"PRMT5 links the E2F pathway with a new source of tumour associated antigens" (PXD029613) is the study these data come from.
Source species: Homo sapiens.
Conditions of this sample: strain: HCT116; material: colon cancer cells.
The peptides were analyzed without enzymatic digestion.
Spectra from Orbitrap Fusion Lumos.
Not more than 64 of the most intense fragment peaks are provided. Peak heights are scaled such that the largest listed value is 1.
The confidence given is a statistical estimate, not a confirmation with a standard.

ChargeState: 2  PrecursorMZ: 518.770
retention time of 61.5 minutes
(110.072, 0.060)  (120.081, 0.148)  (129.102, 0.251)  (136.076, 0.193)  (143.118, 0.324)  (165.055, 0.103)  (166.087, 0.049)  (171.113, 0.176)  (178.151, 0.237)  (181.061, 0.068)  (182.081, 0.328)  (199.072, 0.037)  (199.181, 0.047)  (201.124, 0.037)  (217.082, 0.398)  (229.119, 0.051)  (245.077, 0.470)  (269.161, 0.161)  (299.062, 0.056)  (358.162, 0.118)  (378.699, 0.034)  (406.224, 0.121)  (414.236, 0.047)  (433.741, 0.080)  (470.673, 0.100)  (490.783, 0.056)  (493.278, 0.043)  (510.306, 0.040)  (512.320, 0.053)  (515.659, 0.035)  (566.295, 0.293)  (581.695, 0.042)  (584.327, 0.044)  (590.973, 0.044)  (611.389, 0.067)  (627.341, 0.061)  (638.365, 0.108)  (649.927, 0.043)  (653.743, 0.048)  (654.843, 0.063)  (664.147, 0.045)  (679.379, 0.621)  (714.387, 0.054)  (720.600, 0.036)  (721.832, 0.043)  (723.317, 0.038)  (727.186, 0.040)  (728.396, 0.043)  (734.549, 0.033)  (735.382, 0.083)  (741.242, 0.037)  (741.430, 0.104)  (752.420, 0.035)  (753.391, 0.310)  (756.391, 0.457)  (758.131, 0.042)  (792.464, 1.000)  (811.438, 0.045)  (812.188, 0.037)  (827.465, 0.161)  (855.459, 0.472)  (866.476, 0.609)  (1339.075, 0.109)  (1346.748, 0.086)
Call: DELIREVY - very strong, 99%
Chemical formula: C46H73N11O16 | Explained intensity: 51% | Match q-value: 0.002 | Species: Homo sapiens | Measured neutral mass: 1035.525 Da
Fragment assignments: 182.081 is y1, 566.295 is y4, 679.379 is y5, 792.464 is y6, 245.077 is b2, 358.162 is b3, 756.391 is b6, 378.699 is b6++, 855.459 is b7, 217.082 is a2, 728.396 is a6, 827.465 is a7, 201.124 is int(EV-CO), 229.119 is int(EV), 512.320 is int(ELIR), 136.076 is immonium Y